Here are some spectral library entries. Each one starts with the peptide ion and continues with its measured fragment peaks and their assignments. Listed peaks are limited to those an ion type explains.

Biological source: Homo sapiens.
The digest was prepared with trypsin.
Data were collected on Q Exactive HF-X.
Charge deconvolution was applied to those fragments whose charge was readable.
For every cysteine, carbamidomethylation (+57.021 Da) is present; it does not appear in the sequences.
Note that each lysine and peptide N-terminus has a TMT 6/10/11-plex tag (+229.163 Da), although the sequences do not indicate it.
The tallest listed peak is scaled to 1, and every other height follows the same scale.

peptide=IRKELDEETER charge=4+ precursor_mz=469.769
102.055,0.15 immonium E
175.119,0.20 y(1)
230.170,0.34 intact tag
405.209,0.10 y(3)
534.252,0.05 y(4)
663.294,0.14 y(5)
839.586,0.08 b(3)-NH3
968.629,0.13 b(4)-NH3
985.657,0.08 b(4)
1196.740,0.07 b(6)-NH3
1213.768,0.40 b(6)
1342.812,0.06 b(7)
1443.857,0.05 a(8)
1471.853,0.07 b(8)
1554.890,0.05 b(9)-H2O
1701.933,0.05 b(10)
1876.051,1.00 prec
Certainty: near certain

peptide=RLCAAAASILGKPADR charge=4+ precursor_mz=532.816
175.119,0.25 y(1)
230.171,0.19 intact tag
415.287,0.06 internal-GK
441.210,0.04 y(4)-NH3
458.236,0.11 y(4)
528.371,0.05 internal-LGK
642.359,0.04 b(3)-NH3
713.396,0.08 b(4)-NH3
773.466,0.09 a(5)
784.435,0.06 b(5)-NH3
801.461,0.10 b(5)
844.503,0.06 a(6)
872.501,0.13 b(6)
872.509,0.04 y(6)
915.539,0.04 a(7)
943.535,0.16 b(7)
985.601,0.12 y(7)
1002.572,0.07 a(8)
1012.555,0.12 b(8)-H2O
1030.567,0.31 b(8)
1115.656,0.06 a(9)
1125.641,0.04 b(9)-H2O
1143.652,0.09 b(9)
1185.717,0.12 y(9)
1327.792,0.09 y(11)
1398.828,0.04 y(12)
1671.016,0.07 b(12)
2128.244,1.00 prec
Certainty: near certain

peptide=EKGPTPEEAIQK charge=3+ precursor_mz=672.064
230.170,1.00 intact tag
376.276,0.36 y(1)
617.419,0.17 y(3)
688.455,0.17 y(4)
773.492,0.17 b(3)
943.599,0.40 a(5)
971.594,0.48 b(5)
1043.595,0.28 y(7)
1169.695,0.14 a(7)
1197.690,0.37 b(7)
1298.737,0.18 a(8)
1326.732,0.53 b(8)
1397.770,0.51 b(9)
Certainty: near certain

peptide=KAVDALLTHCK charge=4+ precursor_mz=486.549
110.071,0.63 immonium H
230.170,0.59 intact tag
376.276,0.32 y(1)
536.306,0.69 y(2)
673.365,0.31 y(3)
757.533,0.05 b(3)
774.414,0.10 y(4)
872.561,1.00 b(4)
915.602,0.06 a(5)
943.598,0.99 b(5)
1028.687,0.28 a(6)
1056.682,0.85 b(6)
1169.766,0.26 b(7)
1252.804,0.14 b(8)-H2O
1270.814,0.08 b(8)
Certainty: near certain

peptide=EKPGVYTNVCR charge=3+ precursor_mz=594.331
136.076,0.08 immonium Y
175.119,0.23 y(1)
230.170,0.43 intact tag
331.218,0.06 a(1)
359.213,0.09 b(1)
688.476,0.19 a(2)
716.471,0.09 b(2)
812.373,0.07 y(6)
870.546,0.09 b(4)
941.621,0.14 a(5)
969.615,0.15 b(5)
1065.515,0.23 y(9)
1132.677,0.15 b(6)
1233.726,0.11 b(7)
1347.769,0.26 b(8)
1422.774,0.11 y(10)
1780.979,1.00 prec
Certainty: near certain